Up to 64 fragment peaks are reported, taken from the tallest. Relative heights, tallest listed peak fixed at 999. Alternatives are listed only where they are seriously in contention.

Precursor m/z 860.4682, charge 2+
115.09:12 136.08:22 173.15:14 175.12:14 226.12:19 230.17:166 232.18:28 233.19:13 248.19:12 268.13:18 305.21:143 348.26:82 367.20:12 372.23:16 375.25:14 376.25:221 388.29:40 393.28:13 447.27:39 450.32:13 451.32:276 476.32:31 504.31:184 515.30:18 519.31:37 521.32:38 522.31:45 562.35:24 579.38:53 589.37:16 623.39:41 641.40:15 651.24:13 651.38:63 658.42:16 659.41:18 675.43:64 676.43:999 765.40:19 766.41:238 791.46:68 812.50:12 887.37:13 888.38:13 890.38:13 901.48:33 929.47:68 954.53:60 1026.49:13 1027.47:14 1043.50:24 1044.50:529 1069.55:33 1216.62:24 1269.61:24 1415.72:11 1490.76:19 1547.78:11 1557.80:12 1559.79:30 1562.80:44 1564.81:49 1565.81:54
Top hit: (tmtpro)-AQFDYDPQK(tmtpro) - 99%
Elemental formula: C66[13C]14H120N14[15N]4O23; Calculated monoisotopic mass: 1718.9125 Da; Precursor error: +5.4 ppm; Share of listed intensity explained: 77%; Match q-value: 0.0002; Protein: 55 kDa erythrocyte membrane protein (Mpp1, P70290); Location: 165-173; Neutral mass: 1718.922 Da; Residues the ladder does not order: none
Assigned peaks: 676.43 -> y3, 1044.50 -> b6, 451.32 -> y1, 766.41 -> b4, 376.25 -> b1, 504.31 -> b2, 305.21 -> whole tag, 348.26 -> a1, 929.47 -> b5, 791.46 -> y4, 651.38 -> b3, 954.53 -> y5, 579.38 -> y2, 623.39 -> a3, 901.48 -> a5, 1069.55 -> y6, 476.32 -> a2, 1216.62 -> y7, 1269.61 -> b8, 562.35 -> y2-NH3, 136.08 -> imm(Y), 226.12 -> internal-PQ, 659.41 -> y3-NH3, 658.42 -> y3-H2O, 1027.47 -> b6-NH3, 1026.49 -> b6-H2O

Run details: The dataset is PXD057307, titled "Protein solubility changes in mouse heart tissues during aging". Sample organism: Mus musculus. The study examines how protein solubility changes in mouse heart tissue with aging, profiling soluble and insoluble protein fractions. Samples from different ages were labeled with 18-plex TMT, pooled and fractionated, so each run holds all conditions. Conditions of this sample: material: heart tissue; fraction: 31. Proteins were cut into peptides with trypsin. Spectra from Q Exactive HF, fragmentation method HCD.